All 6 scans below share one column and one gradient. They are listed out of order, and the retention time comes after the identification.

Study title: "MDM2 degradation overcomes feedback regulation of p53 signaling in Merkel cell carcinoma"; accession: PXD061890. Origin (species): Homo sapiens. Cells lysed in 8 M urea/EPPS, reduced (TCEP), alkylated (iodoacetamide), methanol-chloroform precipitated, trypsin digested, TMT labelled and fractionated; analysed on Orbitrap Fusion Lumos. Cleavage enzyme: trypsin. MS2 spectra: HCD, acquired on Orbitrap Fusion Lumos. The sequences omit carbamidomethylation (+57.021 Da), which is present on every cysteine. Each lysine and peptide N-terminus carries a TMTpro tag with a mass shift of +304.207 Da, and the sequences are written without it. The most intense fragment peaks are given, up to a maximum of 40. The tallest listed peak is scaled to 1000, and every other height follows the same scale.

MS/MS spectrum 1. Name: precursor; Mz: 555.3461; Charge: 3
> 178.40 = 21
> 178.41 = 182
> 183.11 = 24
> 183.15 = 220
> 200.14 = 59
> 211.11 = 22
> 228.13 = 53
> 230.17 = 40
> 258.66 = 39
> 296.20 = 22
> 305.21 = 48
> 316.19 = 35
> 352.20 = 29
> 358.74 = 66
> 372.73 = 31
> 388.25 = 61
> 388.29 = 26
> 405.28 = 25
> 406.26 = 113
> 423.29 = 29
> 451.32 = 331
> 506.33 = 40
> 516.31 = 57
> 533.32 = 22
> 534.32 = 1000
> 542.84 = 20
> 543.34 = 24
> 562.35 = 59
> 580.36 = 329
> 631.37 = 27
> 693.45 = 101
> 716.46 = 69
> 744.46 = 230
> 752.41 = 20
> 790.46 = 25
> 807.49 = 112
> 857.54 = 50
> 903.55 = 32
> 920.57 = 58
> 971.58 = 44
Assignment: TQPILNLEK, 99%
Ions assigned: int(LN-CO) (200.14), int(LN) (228.13), whole tag (305.21), b1 (406.26), y1 (451.32), a2 (506.33), b2-H2O (516.31), b2 (534.32), y2-H2O (562.35), y2 (580.36), b3 (631.37), y3 (693.45), a4 (716.46), b4 (744.46), y4-NH3 (790.46), y4 (807.49), b5 (857.54), y5-NH3 (903.55), y5 (920.57), b6 (971.58)
Eluted at 40.8 min

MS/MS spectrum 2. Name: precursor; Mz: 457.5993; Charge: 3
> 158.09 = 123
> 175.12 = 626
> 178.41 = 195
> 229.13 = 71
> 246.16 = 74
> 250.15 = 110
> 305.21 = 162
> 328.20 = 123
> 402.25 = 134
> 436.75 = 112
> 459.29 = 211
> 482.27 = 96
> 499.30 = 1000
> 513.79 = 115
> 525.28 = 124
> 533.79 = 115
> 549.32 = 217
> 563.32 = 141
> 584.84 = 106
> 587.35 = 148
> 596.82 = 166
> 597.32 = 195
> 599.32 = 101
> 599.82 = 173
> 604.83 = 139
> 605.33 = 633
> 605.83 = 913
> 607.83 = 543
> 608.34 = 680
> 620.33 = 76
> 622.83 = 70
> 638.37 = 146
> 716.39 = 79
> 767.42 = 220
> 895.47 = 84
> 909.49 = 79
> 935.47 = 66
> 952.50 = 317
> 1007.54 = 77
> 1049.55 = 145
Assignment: PGQERPGVAR, 99%
Ions assigned: y1-NH3 (158.09), y1 (175.12), y2-NH3 (229.13), y2 (246.16), y5++ (250.15), whole tag (305.21), y6++ (328.20), y4 (402.25), b5++ (436.75), b2 (459.29), y5-NH3 (482.27), y5 (499.30), b7++ (513.79), b8++ (563.32), b3 (587.35), y6-NH3 (638.37), b4 (716.39), y7-NH3 (767.42), y8-NH3 (895.47), y9-NH3 (952.50)
Eluted at 5.9 min

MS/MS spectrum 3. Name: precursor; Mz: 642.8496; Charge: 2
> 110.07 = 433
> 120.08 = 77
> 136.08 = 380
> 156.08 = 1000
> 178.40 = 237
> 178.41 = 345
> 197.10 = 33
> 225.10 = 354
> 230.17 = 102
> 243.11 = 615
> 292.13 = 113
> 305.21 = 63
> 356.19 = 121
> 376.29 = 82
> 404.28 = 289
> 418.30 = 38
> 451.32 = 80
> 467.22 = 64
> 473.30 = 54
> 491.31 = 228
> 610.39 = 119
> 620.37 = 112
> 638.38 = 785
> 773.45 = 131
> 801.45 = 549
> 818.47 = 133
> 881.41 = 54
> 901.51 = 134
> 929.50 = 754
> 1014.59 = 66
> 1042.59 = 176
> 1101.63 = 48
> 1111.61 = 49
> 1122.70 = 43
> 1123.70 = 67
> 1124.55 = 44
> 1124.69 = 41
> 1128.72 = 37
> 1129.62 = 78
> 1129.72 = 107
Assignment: VSFYQLSH, 99%
Ions assigned: H immonium (110.07), F immonium (120.08), Y immonium (136.08), y1 (156.08), y2-H2O (225.10), y2 (243.11), int(YQ) (292.13), whole tag (305.21), y3 (356.19), a1 (376.29), b1 (404.28), y4-NH3 (467.22), b2-H2O (473.30), b2 (491.31), a3 (610.39), b3-H2O (620.37), b3 (638.38), a4 (773.45), b4 (801.45), y7 (881.41), a5 (901.51), b5 (929.50), a6 (1014.59), b6 (1042.59), a7 (1101.63), b7-H2O (1111.61), b7 (1129.62)
Eluted at 31.1 min

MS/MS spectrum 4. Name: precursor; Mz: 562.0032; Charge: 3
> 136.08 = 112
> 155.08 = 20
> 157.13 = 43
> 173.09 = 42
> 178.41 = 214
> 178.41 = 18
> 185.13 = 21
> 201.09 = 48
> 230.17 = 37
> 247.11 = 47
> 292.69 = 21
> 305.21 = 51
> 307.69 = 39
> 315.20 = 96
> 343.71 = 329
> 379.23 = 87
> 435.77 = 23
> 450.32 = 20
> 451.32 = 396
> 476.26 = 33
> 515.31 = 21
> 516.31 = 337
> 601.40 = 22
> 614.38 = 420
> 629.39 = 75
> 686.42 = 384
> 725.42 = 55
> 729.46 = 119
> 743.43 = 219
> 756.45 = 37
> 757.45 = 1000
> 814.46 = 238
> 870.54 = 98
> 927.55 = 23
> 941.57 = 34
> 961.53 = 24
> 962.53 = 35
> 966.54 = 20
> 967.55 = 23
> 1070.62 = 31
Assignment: PNLGAIAEYK, 99%
Ions assigned: Y immonium (136.08), int(AI-CO) (157.13), int(AE-CO) (173.09), int(AI) (185.13), int(AE) (201.09), whole tag (305.21), y2++ (307.69), y1 (451.32), b2 (516.31), a3 (601.40), y2 (614.38), b3 (629.39), b4 (686.42), y3-H2O (725.42), a5 (729.46), y3 (743.43), b5 (757.45), y4 (814.46), b6 (870.54), y5 (927.55), b7 (941.57), b8 (1070.62)
Eluted at 43.2 min

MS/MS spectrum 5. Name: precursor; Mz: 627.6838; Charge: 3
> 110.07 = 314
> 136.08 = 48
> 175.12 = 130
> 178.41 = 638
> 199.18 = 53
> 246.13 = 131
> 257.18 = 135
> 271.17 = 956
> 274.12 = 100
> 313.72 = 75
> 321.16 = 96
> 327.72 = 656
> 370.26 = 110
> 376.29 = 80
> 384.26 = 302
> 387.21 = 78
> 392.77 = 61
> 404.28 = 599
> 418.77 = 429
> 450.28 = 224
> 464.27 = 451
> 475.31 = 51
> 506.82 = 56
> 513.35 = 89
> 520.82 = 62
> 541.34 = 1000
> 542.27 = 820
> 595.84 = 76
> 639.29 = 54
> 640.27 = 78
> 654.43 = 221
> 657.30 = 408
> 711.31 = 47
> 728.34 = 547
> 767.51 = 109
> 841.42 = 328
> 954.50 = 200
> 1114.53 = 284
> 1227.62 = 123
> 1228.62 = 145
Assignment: VHLLCLLAN[Deamidated]GFYR, 99%
Ions assigned: H immonium (110.07), Y immonium (136.08), y1 (175.12), int(LC-CO) (246.13), b2++ (271.17), int(LC) (274.12), y2-NH3 (321.16), b3++ (327.72), a1 (376.29), b4++ (384.26), int(LLC) (387.21), b1 (404.28), b5++ (464.27), a2 (513.35), b6++ (520.82), b2 (541.34), y4 (542.27), y5-NH3 (640.27), b3 (654.43), y5 (657.30), y6-NH3 (711.31), y6 (728.34), b4 (767.51), y7 (841.42), y8 (954.50), y9 (1114.53), y10 (1227.62), y10 isotope (1228.62)
Eluted at 76.8 min

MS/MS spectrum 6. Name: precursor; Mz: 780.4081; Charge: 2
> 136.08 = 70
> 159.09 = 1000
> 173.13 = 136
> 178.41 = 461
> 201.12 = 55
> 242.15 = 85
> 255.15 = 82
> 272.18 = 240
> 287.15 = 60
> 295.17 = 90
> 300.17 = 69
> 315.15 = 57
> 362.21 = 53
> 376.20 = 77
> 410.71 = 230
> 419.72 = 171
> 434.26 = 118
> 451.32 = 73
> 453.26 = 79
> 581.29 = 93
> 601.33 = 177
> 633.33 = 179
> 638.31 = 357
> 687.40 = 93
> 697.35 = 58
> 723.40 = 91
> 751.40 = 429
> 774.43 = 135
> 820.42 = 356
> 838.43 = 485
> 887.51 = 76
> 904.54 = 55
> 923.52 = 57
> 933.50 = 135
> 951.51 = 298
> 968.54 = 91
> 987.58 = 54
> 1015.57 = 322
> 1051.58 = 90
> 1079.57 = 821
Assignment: EM[Oxidation]GLSLQWLY, 99%
Ions assigned: Y immonium (136.08), W immonium (159.09), int(LS-CO) (173.13), int(LS) (201.12), int(LQ) (242.15), int(WL-CO) (272.18), int(QW-CO) (287.15), y2 (295.17), int(WL) (300.17), int(QW) (315.15), b1 (434.26), b2 (581.29), b3 (638.31), b4-CH4SO (687.40), a4 (723.40), b4 (751.40), b5-CH4SO (774.43), b5-H2O (820.42), b5 (838.43), b6-CH4SO (887.51), a6 (923.52), b6-H2O (933.50), b6 (951.51), b7-CH4SO (1015.57), a7 (1051.58), b7 (1079.57)
Eluted at 81.5 min